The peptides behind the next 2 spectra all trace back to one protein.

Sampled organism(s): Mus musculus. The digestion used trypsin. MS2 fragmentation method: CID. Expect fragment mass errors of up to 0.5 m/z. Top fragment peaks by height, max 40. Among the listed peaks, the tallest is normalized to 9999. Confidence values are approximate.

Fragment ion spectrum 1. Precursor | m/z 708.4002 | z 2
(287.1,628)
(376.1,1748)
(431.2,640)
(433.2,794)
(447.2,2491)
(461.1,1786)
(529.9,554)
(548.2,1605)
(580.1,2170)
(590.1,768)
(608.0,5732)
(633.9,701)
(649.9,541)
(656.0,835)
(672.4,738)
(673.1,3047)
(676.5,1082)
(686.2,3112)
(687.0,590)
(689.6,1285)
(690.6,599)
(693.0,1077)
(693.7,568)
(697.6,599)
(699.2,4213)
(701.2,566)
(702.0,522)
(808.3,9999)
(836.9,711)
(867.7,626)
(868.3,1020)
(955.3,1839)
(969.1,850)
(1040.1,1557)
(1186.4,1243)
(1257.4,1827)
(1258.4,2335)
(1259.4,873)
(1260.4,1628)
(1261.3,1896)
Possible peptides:
* [TMT6plex]-GSSFPYTAK[TMT6plex], probability 0.99
Peak labels:
* 287.1 = b1
* 376.1 = y1
* 433.2 = a3
* 447.2 = y2
* 461.1 = b3
* 548.2 = y3
* 590.1 = b4-H2O
* 608.0 = b4
* 699.2 = p-H2O++
* 808.3 = y5
* 868.3 = b6
* 955.3 = y6

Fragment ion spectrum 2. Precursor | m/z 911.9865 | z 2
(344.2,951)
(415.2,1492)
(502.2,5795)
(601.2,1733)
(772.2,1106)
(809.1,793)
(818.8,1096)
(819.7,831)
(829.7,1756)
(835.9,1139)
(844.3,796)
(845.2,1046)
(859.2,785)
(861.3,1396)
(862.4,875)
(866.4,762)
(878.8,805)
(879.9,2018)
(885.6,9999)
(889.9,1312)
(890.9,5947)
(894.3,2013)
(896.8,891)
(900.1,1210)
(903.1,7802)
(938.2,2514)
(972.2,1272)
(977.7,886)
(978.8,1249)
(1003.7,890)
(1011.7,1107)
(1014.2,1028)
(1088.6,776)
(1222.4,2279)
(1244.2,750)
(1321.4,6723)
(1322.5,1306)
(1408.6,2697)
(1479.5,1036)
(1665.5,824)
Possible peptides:
* [TMT6plex]-NAWGNLSYADLITR, probability 0.99
Peak labels:
* 344.2 = b1
* 415.2 = b2
* 502.2 = y4
* 601.2 = b3
* 772.2 = b5
* 885.6 = b6
* 903.1 = p-H2O++
* 938.2 = y8
* 972.2 = b7
* 1222.4 = y11
* 1321.4 = b10
* 1322.5 = b10 13C
* 1408.6 = y12
* 1479.5 = y13

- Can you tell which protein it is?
  Forkhead box protein O3 (Foxo3, Q9WVH4).

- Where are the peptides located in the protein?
  NAWGNLSYADLITR (154-167), GSSFPYTAK (410-418).

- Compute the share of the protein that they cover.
  The peptides cover 23 of the 672 residues, i.e. 3%.